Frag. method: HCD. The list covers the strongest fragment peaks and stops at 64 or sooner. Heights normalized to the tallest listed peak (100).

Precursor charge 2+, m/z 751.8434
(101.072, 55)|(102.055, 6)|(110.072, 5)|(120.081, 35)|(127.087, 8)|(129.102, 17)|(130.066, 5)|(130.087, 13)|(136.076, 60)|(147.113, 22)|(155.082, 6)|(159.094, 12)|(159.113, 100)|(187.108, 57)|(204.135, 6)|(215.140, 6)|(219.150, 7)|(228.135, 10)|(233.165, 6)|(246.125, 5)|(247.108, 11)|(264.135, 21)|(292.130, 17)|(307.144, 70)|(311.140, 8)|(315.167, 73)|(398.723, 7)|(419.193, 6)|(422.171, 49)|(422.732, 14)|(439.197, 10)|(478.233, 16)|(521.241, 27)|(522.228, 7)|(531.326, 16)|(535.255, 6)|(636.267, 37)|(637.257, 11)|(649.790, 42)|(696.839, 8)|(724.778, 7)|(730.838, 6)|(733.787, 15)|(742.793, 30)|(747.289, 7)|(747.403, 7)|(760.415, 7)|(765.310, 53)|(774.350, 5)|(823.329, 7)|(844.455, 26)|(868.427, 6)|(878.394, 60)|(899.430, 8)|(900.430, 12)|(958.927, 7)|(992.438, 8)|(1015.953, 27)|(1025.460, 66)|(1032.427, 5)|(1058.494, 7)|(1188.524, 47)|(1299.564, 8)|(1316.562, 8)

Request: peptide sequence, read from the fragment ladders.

The precursor at m/z 751.8434, charge 2+, has a neutral mass of 1501.672 Da.

y ladder, read from the C-terminal end, beginning with water plus a proton (19.018):
y1 147.113: +128.095 = K
y2 307.144: +160.031 = C(+57.02)
y3 422.171: +115.027 = D
y4 521.241: +99.070 = V
y5 636.267: +115.026 = D
y6 765.310: +129.043 = E
y7 878.394: +113.084 = L/I
y8 1025.460: +147.066 = F
y9 1188.524: +163.064 = Y
Last y -> MH+ (whole peptide): 314.16 = a gap that may be K + W, or Q + W (this step gives no order)

From a start of one proton (1.007), the b ions read from the N-terminal end:
b2 187.108: +186.101 = a gap that may be S + V (this step gives no order)
b3 315.167: +128.059 = Q
b4 478.233: +163.066 = Y

Result: <gap 186.101>QYFLEDVDC[+57.0215]K, incomplete where a mass is shown. Any L could be I.

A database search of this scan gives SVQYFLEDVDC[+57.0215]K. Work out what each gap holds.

The gap of 186.101 is SV, calculated 186.100.
The whole peptide comes to 1501.676 Da, against 1501.672 measured.

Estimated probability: 90%
Interpreted peaks:
ion	m/z
y1+	147.113
y2+	307.144
y3+	422.171
y4+	521.241
y5+	636.267
y6+	765.310
y7+	878.394
y8+	1025.460
y9+	1188.524
b2+	187.108
b3+	315.167
b4+	478.233
y1-H2O+	129.102
y1-NH3+	130.087
y10-NH3+	1299.564
y10-H2O++	649.790
a2+	159.113
int(VQ)	228.135
int(QY-CO)	264.135
int(QY)	292.130
int(YF)	311.140
int(QYF)	439.197
Imm-Q	101.072
Imm-E	102.055
Imm-F	120.081
Imm-Y	136.076